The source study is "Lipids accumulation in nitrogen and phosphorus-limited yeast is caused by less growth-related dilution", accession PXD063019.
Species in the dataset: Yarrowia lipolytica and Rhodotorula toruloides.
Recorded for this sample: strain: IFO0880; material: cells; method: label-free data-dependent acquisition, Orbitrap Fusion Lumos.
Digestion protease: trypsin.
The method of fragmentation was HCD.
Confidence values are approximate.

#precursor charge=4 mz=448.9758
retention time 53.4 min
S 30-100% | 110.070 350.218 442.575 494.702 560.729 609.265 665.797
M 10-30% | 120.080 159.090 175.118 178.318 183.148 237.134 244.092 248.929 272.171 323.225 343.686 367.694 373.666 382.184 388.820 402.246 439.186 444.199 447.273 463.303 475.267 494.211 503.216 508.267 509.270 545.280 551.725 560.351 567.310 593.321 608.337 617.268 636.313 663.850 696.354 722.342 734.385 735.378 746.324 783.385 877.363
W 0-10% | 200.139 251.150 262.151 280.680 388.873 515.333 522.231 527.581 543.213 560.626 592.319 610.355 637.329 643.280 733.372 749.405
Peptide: LVHIPLDQMHSEMSR
Confidence: 99%
Runners-up: nothing close
Modifications: none | Molecular formula: C76H125N23O23S2 | Calculated mass: 1791.8760 Da | Error: -1.1 ppm | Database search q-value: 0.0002 | Protein: BY PROTMAP: gi|647400760|emb|CDR46505.1| RHTO0S12e05248g1_1 [Rhodosporidium toruloides] (FGENESH: predicted gene_14.49, A0A0K3CNR7) | Residues: 16-30 | Taxon: Rhodotorula toruloides | Neutral mass: 1791.874 Da
Identified fragments:
175.118 y1
262.151 y2
522.231 y4
609.265 y5
746.324 y6
373.666 y6 2+
877.363 y7
439.186 y7 2+
503.216 y8 2+
560.729 y9 2+
617.268 y10 2+
665.797 y11 2+
444.199 y11 3+
722.342 y12 2+
527.581 y13 3+
350.218 b3
463.303 b4
560.351 b5
280.680 b5 2+
494.211 y8-H2O 2+
494.702 y8-NH3 2+
551.725 y9-H2O 2+
237.134 int. VH
244.092 int. DQ
251.150 int. HI
447.273 int. VHIP
110.070 imm(H)